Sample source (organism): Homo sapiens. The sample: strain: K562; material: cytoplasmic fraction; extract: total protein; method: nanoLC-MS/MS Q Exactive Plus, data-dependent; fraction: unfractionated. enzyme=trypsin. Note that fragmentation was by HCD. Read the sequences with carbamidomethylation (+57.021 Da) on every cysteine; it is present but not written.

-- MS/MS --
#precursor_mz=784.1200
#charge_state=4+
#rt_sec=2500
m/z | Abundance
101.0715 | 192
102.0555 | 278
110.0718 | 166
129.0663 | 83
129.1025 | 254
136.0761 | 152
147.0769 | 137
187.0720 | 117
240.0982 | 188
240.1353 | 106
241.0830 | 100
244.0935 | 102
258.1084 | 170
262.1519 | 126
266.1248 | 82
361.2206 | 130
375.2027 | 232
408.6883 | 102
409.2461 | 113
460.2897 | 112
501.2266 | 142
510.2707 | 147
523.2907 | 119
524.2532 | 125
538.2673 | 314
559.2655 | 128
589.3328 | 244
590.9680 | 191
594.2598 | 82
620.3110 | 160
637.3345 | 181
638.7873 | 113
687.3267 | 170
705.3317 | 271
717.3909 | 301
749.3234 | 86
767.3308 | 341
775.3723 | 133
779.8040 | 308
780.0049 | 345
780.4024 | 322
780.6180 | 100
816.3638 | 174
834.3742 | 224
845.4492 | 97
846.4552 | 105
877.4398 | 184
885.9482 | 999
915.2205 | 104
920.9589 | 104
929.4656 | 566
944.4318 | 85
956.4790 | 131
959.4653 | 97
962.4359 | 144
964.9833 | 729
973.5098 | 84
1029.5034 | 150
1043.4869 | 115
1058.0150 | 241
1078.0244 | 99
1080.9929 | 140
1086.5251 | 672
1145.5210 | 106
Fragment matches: 262.1519 y2 +SR | 361.2206 y3 +V | 460.2897 y4 +V | 589.3328 y5 +E | 717.3909 y6 +Q | 845.4492 y7 +Q | 973.5098 y8 +Q | 885.9482 y14++ | 590.9680 y14+++ | 929.4656 y15++ +S | 964.9833 y16++ +A | 1029.5034 y17++ +E | 1058.0150 y18++ +G | 1086.5251 y19++ +G | 959.4653 y24+++ | 258.1084 b2 +EQ | 705.3317 b5 +RYQ | 834.3742 b6 +E | 962.4359 b7 +Q | 638.7873 b11++ | 1080.9929 b18++ | 956.4790 y8-NH3 | 877.4398 y14-NH3++ | 920.9589 y15-NH3++ | 1078.0244 y19-NH3++ | 240.0982 b2-H2O | 241.0830 b2-NH3 | 559.2655 b4-H2O | 687.3267 b5-H2O | 816.3638 b6-H2O | 408.6883 b6-H2O++ | 944.4318 b7-H2O | 501.2266 b8-H2O++ | 594.2598 b10-H2O++ | 102.0555 a1 | 187.0720 int GE | 244.0935 int GGE | 101.0715 Q immonium | 136.0761 Y immonium | 846.4552 y7 M+1
Interpretation: EQRYQEQGGEASPQRTWEQQQEVVSR
Confidence: near certain, 99%
Alternative assignments: none found
Modified residues: none
Formula: C130H201N43O48
Error: -3.2 ppm
Source protein: Drebrin-like protein (DBNL, Q9UJU6)
Residues: 221-246
Organism: Homo sapiens
Observed mass: 3132.451 Da
Order taken from the database: E1-Q2, R3-Q5, P13-E18, S25-R26